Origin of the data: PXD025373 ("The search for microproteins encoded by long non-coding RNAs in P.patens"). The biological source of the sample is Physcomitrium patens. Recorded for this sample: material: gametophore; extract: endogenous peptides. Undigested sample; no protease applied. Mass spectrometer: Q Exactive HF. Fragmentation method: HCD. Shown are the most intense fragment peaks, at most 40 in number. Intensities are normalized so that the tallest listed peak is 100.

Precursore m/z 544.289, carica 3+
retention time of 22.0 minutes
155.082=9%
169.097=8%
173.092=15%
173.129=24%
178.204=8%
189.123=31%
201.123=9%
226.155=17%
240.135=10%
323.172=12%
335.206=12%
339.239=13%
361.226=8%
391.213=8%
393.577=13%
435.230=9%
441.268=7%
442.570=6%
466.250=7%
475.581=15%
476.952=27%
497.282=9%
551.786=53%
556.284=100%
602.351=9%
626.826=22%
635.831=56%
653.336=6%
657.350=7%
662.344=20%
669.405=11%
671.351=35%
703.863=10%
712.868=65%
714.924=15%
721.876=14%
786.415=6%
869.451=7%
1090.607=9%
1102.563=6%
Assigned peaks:
ion	m/z
y2 +AV	189.12
b5	556.28
b6 +P	653.34
b10	1102.56
b10++	551.79
b12++ +PA	635.83
b13++ +A	671.35
b14++ +T	721.88
b12-H2O++	626.83
b13-H2O++	662.34
b14-H2O++	712.87
internal AT-H2O	155.08
internal PA	169.10
internal AT	173.09
internal PK	226.16
internal PAA	240.14
Putative peptide: RAVNDPKYGTPAATAV, 0.90
Mods: none | Intensity explained: 64% | Bonds covered: 6 of 15 | Organism: Physcomitrium patens | Measured neutral mass: 1629.845 Da | Order taken from the database: R1-D5, K7-T10, P11-A12, A15-V16